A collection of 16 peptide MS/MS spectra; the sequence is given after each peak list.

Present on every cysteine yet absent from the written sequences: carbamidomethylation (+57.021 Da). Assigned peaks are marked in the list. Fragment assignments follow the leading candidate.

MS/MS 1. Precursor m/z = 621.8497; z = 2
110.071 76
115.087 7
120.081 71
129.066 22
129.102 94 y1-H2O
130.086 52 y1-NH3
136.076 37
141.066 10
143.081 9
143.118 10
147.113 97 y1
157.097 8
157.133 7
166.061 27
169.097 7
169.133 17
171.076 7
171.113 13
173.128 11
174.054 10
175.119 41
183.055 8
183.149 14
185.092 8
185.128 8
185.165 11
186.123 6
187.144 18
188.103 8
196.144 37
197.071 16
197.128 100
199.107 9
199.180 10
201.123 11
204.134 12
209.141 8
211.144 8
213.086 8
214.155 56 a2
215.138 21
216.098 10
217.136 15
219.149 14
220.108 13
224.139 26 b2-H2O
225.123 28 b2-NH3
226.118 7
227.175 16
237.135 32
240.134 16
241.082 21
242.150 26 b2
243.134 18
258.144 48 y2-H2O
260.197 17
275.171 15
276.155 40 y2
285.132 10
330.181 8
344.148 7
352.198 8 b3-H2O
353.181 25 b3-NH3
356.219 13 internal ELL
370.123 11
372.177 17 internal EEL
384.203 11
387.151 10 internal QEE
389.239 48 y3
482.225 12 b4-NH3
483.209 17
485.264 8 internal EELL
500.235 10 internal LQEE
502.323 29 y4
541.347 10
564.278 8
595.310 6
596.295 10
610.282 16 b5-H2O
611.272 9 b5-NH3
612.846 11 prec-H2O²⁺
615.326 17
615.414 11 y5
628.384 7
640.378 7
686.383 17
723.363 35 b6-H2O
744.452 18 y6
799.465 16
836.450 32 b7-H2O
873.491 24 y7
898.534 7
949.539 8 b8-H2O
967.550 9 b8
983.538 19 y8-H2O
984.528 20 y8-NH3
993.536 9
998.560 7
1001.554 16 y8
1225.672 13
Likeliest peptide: QLQEELLLEK (99%)
Modified residues: none
Monoisotopic mass: 1241.6867 Da
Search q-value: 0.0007
Precursor neutral mass: 1241.685 Da
Order taken from the database: Q1-L2

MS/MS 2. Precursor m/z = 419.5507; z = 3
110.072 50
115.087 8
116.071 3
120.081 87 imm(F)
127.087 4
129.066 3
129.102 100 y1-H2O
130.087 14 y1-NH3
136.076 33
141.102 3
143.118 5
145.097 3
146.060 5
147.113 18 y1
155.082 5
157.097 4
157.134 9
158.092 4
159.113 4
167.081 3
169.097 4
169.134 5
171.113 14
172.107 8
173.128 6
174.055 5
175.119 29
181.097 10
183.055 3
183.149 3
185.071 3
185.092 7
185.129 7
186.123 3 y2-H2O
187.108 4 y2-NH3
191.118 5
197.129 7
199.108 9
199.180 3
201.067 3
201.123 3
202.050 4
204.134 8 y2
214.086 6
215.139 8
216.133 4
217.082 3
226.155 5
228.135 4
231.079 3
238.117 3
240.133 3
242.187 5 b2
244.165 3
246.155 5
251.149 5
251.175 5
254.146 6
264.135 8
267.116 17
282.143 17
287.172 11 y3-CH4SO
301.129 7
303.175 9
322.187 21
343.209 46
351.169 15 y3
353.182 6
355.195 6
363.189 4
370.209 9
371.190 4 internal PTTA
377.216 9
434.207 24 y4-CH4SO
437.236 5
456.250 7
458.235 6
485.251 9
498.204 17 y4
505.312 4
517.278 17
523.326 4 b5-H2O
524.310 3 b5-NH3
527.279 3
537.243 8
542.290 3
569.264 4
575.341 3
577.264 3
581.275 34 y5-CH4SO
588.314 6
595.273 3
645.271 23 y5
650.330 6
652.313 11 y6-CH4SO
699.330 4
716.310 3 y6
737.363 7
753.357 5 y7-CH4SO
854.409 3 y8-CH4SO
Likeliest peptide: LKPTTAFM[+15.9949]M[+15.9949]GK (99%)
Modified residues: oxidation on M8 and oxidation on M9
Monoisotopic mass: 1255.6305 Da
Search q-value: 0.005
Precursor neutral mass: 1255.630 Da
Order taken from the database: L1-K2, P3-T5

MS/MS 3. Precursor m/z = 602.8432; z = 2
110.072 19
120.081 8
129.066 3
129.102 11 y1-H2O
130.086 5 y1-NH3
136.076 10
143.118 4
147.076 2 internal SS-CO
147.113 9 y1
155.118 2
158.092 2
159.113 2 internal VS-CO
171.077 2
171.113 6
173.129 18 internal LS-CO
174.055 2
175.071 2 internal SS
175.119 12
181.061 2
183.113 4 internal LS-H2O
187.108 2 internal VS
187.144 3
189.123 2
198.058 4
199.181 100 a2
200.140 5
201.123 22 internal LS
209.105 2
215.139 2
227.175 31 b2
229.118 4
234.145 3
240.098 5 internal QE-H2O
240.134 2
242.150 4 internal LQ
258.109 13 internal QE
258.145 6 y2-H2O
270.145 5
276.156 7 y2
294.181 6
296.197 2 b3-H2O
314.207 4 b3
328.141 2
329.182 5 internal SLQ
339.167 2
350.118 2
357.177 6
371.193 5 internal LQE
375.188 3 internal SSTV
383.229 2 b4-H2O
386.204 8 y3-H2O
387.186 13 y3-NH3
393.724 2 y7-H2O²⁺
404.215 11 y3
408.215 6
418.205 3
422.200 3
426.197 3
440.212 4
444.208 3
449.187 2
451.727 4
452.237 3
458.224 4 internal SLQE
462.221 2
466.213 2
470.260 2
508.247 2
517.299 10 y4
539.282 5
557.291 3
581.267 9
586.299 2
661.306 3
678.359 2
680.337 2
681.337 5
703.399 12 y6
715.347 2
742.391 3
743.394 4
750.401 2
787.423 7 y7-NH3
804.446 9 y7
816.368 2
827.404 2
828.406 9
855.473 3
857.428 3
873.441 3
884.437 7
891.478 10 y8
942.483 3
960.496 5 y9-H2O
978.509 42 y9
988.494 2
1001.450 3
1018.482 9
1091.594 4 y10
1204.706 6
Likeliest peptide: LLSSTVSLQEK (99%)
Modified residues: none
Monoisotopic mass: 1203.6711 Da
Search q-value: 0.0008
Precursor neutral mass: 1203.672 Da
Order taken from the database: V6-S7

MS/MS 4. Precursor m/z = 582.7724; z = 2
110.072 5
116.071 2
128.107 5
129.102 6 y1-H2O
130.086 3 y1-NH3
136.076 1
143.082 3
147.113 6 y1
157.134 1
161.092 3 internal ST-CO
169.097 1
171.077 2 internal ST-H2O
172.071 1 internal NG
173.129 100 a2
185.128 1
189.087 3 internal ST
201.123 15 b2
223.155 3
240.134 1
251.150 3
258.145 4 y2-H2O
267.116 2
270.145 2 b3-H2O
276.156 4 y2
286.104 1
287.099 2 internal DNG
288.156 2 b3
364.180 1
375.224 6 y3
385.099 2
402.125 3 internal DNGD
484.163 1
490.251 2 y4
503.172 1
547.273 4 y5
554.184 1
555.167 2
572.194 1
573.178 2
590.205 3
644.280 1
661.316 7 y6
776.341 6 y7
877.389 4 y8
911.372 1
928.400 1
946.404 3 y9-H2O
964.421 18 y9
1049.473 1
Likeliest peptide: SISTDNGDVEK (99%)
Modified residues: none
Monoisotopic mass: 1163.5306 Da
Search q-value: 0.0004
Precursor neutral mass: 1163.530 Da
Order taken from the database: S1-I2

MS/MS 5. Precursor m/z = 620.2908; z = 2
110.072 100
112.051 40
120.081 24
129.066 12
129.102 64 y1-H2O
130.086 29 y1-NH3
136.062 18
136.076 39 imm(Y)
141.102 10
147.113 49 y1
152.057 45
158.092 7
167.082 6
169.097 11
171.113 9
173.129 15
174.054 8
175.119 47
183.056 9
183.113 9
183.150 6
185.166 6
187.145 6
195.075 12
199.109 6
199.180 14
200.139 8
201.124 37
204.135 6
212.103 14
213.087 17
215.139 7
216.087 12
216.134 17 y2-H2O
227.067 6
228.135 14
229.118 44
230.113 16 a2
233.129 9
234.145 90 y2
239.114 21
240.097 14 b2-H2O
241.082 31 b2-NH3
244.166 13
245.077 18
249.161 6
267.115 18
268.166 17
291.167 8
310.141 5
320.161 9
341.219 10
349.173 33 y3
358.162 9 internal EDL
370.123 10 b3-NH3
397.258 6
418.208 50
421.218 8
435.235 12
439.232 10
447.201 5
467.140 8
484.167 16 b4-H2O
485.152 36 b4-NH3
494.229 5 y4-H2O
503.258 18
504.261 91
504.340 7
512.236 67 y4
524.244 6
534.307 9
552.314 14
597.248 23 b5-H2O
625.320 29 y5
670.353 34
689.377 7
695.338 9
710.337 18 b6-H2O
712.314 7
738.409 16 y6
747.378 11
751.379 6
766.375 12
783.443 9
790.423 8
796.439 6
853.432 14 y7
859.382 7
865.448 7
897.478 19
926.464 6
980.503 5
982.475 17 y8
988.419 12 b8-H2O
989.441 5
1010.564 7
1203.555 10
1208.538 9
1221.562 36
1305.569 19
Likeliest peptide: QEEDLIYDSK (99%)
Modified residues: none
Monoisotopic mass: 1238.5667 Da
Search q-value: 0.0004
Precursor neutral mass: 1238.567 Da
Order taken from the database: Q1-E2

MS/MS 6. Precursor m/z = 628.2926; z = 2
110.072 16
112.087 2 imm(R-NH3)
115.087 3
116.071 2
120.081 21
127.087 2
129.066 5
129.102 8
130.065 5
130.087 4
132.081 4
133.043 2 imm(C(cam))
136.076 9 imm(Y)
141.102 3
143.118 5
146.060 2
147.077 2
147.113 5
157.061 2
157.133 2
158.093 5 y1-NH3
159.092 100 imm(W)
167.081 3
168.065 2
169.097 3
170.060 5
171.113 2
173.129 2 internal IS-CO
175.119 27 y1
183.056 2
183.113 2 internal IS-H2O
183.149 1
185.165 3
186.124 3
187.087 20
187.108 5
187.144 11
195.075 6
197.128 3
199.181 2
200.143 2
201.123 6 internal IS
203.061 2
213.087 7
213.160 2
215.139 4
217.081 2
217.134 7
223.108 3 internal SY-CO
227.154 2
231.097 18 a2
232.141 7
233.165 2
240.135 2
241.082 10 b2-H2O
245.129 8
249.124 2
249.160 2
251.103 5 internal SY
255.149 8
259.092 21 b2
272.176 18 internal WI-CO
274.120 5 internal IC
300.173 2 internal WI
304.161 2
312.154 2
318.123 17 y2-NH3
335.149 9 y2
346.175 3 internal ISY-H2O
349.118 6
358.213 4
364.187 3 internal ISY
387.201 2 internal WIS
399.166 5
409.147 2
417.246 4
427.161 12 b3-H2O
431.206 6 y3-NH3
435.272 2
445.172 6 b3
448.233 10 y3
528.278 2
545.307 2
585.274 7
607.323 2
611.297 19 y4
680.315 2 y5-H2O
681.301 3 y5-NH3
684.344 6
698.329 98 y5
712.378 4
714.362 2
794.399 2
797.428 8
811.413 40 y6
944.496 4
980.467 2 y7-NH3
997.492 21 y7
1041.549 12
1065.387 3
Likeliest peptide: EEWISYICR (99%)
Modified residues: only the fixed ones
Monoisotopic mass: 1254.5703 Da
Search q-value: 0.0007
Precursor neutral mass: 1254.571 Da
Order taken from the database: none

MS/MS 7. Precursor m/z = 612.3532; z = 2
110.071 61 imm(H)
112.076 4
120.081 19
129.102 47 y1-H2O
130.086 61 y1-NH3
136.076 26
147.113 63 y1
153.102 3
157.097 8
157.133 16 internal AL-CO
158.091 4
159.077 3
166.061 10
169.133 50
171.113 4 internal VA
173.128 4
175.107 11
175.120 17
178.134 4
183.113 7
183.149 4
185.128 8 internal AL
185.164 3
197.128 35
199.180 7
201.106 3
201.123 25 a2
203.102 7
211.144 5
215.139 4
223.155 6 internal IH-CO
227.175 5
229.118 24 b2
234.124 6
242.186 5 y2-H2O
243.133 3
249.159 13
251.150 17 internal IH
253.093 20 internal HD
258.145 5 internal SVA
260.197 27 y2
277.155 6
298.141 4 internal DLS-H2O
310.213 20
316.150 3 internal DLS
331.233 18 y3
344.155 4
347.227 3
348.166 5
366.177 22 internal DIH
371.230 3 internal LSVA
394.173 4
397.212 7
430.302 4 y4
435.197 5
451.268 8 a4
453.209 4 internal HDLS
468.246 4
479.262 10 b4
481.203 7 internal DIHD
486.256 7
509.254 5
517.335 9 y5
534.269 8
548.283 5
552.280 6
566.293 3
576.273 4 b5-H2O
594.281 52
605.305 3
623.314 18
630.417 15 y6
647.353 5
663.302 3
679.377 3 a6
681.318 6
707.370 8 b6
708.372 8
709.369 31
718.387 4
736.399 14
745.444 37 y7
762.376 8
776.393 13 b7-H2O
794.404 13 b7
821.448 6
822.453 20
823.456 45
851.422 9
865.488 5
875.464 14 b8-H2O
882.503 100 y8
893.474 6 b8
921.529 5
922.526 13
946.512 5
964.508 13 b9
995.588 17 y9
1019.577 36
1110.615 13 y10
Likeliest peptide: IDIHDLSVALK (99%)
Modified residues: none
Monoisotopic mass: 1222.6921 Da
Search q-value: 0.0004
Precursor neutral mass: 1222.692 Da
Order taken from the database: none

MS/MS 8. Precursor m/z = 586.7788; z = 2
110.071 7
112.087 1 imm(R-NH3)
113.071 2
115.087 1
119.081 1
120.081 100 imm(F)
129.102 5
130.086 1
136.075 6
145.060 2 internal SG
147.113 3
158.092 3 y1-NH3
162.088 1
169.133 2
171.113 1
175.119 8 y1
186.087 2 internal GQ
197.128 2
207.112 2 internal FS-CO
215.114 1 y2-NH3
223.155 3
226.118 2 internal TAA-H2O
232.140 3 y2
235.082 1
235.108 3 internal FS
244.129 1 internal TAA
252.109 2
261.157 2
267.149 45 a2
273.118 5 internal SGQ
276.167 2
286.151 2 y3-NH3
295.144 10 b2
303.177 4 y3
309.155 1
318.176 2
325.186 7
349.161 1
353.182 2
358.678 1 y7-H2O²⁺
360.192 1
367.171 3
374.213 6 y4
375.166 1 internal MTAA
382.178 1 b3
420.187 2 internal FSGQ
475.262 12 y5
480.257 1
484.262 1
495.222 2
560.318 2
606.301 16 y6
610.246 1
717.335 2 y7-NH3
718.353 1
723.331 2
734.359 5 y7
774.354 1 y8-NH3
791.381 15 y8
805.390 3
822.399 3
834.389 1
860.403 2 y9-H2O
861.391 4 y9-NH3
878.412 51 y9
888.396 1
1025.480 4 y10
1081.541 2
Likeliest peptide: FFSGQMTAAGR (99%)
Modified residues: none
Monoisotopic mass: 1171.5444 Da
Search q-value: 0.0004
Precursor neutral mass: 1171.543 Da
Order taken from the database: none

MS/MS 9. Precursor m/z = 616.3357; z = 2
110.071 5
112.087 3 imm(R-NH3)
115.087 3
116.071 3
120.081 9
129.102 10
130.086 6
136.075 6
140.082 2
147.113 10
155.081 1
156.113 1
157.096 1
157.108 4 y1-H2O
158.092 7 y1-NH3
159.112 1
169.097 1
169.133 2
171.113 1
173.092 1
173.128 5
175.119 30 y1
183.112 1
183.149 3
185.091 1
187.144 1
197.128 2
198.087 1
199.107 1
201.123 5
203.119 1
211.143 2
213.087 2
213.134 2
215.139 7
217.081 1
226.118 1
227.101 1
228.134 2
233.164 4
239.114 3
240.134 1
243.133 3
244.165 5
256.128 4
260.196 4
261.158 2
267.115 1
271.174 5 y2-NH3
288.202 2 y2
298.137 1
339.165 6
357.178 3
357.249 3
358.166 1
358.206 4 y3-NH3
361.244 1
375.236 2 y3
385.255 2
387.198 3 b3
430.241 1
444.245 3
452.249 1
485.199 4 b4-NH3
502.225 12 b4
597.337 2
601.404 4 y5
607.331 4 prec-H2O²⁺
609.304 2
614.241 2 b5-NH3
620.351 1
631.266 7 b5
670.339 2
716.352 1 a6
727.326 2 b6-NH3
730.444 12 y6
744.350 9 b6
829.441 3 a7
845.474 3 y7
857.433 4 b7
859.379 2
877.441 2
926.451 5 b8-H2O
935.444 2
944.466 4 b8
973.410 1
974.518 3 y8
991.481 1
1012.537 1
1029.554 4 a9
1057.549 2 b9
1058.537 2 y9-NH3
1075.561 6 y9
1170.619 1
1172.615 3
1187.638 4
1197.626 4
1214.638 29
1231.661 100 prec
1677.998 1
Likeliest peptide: RTEDEIISLR (99%)
Modified residues: none
Monoisotopic mass: 1230.6568 Da
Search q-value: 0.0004
Precursor neutral mass: 1230.657 Da
Order taken from the database: none

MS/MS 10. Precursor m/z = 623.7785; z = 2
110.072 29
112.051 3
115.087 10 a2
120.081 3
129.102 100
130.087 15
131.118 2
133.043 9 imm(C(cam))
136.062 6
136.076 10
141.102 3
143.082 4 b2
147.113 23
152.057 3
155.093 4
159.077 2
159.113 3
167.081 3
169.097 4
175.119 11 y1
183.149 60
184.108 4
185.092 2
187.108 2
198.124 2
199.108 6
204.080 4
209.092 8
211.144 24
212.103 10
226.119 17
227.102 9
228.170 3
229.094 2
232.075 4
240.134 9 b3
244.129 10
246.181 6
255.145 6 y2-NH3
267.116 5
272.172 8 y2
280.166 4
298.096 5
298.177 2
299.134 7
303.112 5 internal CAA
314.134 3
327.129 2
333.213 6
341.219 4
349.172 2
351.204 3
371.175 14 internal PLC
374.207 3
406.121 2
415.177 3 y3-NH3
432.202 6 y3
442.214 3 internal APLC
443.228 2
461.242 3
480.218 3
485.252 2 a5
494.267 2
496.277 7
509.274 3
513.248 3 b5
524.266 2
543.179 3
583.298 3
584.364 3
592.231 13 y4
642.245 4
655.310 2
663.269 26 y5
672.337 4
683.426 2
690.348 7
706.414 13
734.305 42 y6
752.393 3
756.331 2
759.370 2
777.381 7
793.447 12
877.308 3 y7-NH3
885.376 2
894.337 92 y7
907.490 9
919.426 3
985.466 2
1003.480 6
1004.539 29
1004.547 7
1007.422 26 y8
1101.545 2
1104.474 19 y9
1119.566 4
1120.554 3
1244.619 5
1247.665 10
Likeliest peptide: AAPLCAACCPR (99%)
Modified residues: only the fixed ones
Monoisotopic mass: 1245.5417 Da
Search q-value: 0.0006
Precursor neutral mass: 1245.542 Da
Order taken from the database: none

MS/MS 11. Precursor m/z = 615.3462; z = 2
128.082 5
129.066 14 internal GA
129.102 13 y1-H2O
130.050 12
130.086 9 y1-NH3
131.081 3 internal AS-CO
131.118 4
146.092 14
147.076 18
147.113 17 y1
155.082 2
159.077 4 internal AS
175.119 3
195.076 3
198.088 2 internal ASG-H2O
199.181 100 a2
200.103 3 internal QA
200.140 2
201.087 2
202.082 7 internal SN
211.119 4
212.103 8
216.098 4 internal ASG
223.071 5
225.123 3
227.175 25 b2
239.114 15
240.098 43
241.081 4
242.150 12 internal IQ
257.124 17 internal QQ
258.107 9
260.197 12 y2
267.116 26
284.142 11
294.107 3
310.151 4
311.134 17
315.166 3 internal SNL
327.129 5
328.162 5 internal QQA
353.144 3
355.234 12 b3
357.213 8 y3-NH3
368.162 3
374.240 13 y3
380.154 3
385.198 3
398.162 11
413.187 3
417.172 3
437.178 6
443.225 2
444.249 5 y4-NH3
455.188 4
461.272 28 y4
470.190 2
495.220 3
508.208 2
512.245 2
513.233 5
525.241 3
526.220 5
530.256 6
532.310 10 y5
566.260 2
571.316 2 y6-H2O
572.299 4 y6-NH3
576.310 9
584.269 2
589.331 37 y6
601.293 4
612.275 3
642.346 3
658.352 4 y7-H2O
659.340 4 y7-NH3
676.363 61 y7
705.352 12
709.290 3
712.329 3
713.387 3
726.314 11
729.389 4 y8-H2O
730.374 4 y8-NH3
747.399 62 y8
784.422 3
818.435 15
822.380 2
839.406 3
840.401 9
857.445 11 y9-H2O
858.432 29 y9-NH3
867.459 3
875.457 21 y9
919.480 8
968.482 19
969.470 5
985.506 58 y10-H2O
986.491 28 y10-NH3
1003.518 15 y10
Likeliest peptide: LIQQASGASNLK (99%)
Modified residues: none
Monoisotopic mass: 1228.6776 Da
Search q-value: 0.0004
Precursor neutral mass: 1228.678 Da
Order taken from the database: none

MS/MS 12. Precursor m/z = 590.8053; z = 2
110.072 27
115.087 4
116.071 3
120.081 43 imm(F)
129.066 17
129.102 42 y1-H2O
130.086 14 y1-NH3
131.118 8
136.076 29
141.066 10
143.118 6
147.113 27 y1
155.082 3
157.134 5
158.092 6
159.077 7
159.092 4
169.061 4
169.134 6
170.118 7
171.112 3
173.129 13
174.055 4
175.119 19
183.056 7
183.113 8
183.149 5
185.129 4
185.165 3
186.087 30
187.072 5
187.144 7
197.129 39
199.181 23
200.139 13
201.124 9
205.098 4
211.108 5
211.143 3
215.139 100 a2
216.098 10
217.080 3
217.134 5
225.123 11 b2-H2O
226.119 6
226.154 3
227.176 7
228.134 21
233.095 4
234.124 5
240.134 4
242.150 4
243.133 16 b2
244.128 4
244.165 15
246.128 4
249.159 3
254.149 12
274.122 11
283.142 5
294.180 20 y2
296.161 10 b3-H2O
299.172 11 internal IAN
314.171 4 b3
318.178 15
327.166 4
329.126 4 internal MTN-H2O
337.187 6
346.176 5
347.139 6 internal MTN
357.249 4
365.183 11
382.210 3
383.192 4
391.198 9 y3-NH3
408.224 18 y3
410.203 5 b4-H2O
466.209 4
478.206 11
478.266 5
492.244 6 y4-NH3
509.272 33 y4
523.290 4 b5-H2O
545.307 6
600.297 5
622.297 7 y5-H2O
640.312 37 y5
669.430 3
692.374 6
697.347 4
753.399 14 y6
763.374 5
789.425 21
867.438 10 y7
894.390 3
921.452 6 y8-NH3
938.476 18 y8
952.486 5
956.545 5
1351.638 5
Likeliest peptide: EIANIMTNFK (99%)
Modified residues: none
Monoisotopic mass: 1179.5958 Da
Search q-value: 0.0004
Precursor neutral mass: 1179.596 Da
Order taken from the database: E1-I2

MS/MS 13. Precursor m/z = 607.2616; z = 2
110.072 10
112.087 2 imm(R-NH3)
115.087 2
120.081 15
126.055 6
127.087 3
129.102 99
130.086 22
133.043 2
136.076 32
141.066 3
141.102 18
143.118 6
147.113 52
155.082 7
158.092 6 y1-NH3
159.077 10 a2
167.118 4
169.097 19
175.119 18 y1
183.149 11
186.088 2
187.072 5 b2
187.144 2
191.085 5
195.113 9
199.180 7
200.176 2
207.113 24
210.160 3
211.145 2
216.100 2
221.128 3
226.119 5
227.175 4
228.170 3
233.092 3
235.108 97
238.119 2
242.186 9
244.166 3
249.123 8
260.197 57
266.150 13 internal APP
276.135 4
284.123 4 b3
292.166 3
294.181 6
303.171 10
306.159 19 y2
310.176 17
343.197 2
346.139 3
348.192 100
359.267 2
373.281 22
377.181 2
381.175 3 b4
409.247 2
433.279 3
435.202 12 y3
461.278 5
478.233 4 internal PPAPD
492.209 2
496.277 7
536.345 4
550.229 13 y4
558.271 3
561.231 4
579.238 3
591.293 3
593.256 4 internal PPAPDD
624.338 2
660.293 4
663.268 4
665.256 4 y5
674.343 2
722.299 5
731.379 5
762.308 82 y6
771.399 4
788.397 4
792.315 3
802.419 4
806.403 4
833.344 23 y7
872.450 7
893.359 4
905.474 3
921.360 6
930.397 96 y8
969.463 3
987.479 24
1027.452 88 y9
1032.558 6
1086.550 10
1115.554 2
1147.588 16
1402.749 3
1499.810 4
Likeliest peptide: DAPPAPDDEMR (99%)
Modified residues: none
Monoisotopic mass: 1212.5081 Da
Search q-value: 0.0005
Precursor neutral mass: 1212.509 Da
Order taken from the database: D1-A2

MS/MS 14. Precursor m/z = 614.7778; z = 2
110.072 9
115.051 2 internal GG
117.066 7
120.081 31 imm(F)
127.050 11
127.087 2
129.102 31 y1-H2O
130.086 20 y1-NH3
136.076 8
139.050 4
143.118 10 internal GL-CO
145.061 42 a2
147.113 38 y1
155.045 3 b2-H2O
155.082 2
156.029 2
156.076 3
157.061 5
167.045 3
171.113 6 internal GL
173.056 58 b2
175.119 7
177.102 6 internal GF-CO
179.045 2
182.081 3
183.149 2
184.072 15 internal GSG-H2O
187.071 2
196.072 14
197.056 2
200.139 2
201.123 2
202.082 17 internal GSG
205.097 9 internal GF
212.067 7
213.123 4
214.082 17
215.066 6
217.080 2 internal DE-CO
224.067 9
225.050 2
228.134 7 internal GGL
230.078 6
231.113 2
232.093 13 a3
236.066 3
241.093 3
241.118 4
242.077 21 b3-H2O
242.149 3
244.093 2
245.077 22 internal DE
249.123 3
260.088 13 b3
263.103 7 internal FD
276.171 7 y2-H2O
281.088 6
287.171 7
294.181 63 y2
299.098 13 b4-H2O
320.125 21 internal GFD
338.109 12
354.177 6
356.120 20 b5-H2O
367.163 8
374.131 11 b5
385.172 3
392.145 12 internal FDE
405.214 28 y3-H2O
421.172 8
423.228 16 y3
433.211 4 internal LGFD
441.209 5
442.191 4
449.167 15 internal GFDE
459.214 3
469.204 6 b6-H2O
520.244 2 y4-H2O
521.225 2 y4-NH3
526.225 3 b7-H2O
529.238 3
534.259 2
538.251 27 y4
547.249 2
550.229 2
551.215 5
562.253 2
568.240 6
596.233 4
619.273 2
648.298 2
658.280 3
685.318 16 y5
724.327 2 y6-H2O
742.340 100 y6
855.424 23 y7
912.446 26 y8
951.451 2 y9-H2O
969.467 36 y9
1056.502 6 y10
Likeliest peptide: DGSGGLGFDEFK (99%)
Modified residues: none
Monoisotopic mass: 1227.5408 Da
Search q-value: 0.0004
Precursor neutral mass: 1227.541 Da
Order taken from the database: D1-G2

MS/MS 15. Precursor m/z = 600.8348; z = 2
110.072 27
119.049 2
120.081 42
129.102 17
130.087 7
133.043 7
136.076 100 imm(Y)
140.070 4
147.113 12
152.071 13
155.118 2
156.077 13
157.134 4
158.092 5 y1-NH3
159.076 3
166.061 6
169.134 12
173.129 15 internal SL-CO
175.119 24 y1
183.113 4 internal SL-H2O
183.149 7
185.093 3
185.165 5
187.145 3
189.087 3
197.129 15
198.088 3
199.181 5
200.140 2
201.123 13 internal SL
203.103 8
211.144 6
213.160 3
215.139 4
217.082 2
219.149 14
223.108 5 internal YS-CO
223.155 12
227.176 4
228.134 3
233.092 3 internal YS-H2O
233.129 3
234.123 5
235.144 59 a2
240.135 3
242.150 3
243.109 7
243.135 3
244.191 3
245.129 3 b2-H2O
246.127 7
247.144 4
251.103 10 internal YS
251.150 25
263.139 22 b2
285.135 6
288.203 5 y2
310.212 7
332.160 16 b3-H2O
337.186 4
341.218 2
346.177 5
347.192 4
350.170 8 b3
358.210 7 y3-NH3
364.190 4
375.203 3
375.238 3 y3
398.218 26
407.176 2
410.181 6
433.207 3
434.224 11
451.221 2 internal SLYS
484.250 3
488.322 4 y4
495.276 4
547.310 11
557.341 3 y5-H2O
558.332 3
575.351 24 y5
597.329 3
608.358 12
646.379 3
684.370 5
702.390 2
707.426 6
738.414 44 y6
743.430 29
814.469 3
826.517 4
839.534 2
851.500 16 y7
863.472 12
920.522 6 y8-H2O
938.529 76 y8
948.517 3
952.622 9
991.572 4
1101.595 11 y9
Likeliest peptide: VYSLYSLSLR (99%)
Modified residues: none
Monoisotopic mass: 1199.6550 Da
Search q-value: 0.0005
Precursor neutral mass: 1199.655 Da
Order taken from the database: none

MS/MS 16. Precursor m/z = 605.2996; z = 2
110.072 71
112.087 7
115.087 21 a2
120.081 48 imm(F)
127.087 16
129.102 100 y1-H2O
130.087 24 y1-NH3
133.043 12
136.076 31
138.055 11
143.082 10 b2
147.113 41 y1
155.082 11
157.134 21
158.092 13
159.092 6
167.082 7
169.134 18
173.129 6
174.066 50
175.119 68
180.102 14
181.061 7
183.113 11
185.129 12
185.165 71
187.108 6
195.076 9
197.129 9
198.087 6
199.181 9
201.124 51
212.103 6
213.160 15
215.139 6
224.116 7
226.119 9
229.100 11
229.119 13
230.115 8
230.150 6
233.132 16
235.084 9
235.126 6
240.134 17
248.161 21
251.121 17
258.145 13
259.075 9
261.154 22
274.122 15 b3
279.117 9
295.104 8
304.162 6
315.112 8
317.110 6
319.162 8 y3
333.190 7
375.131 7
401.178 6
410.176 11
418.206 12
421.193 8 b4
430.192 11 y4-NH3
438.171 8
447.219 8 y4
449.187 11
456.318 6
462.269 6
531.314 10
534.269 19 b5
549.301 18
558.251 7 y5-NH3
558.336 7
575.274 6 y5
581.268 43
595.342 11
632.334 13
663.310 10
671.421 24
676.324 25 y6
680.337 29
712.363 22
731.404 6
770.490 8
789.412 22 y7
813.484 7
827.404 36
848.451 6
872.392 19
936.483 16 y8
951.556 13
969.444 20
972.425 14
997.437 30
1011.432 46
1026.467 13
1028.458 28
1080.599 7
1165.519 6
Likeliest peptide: AAMFLTQQGDK (99%)
Modified residues: none
Monoisotopic mass: 1208.5860 Da
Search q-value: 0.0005
Precursor neutral mass: 1208.585 Da
Order taken from the database: G9-D10

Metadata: Organisms in this study: Spodoptera frugiperda and Trichoplusia ni. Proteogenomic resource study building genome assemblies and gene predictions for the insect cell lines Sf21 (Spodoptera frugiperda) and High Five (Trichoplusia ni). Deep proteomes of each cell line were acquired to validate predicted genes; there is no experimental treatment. Digest: trypsin. Fragment m/z values are singly charged equivalents where a charge could be assigned, and as recorded otherwise.